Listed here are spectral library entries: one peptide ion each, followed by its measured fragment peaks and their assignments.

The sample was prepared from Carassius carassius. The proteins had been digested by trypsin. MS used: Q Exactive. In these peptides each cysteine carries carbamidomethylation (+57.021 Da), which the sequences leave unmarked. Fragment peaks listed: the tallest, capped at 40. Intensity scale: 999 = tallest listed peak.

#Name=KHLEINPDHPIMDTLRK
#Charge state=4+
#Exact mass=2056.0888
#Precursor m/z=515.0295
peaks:
157.134 83
162.623 139
166.061 98
175.119 140
183.149 148 int(PI-CO)
187.144 351 int(TL-CO)
211.142 87 int(PI)
215.138 95 int(TL)
231.124 148
243.133 95 int(LE)
244.164 92
251.150 89 int(HL)
253.094 75 int(DH)
259.176 107 y4++
266.161 90 b2
297.192 80
301.190 101
350.149 124
368.212 95 b6++
370.870 79 y9+++
416.295 84 y3
418.744 134
466.736 96
487.278 297 y8++
508.288 172 b4
517.344 101 y4
546.914 117
601.367 90
621.366 114 b5
627.273 101
632.372 330 y5
650.523 224
736.537 101
763.411 461 y6
931.462 247
973.542 820 y8
1110.603 561 y9
1224.995 144
1322.688 999 y11
1826.178 168
P(correct): 0.99

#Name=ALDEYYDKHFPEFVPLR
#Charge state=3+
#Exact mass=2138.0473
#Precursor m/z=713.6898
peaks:
157.133 223 a2
162.565 104
174.520 23
175.119 41 y1
185.129 50 b2
201.123 52 int(LD-CO)
227.102 37 int(PE)
229.118 30 int(LD)
245.077 41 int(DE)
255.540 29
292.135 37
316.846 38
321.131 773
385.257 77 y3
389.027 35
418.733 48
418.780 46
429.248 158 y7++
508.532 36
526.243 49
546.978 40
565.469 40
571.323 49 y9++
631.391 175 y5
650.286 217
689.301 55
760.440 63 y6
857.490 999 y7
882.388 55
933.356 62
1004.562 103 y8
1005.551 60
1141.613 163 y9
1410.571 83
1440.696 74
1954.922 376 y15
P(correct): 0.99

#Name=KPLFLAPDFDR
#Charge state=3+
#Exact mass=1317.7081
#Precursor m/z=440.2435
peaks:
162.575 34
175.118 128 y1
185.092 15 int(PD-CO)
209.489 14
211.144 32 int(PL)
213.086 21 int(PD)
226.155 32 b2
244.626 15
246.893 15
262.139 22
310.530 19
311.030 74
319.779 18
321.229 34 b3-H2O
339.239 22 b3
352.164 90
358.212 46 int(PLF)
368.206 32
407.229 70
409.210 29
410.275 28
418.743 53
422.293 30
423.238 163
428.037 33
437.213 319 y3
451.024 32
471.294 25 int(PLFL)
486.305 208 b4
522.292 41
523.355 29
538.243 24
542.632 32
546.949 37
552.240 298 y4
561.917 25
599.392 403 b5
649.291 999 y5
670.427 165 b6
P(correct): 0.99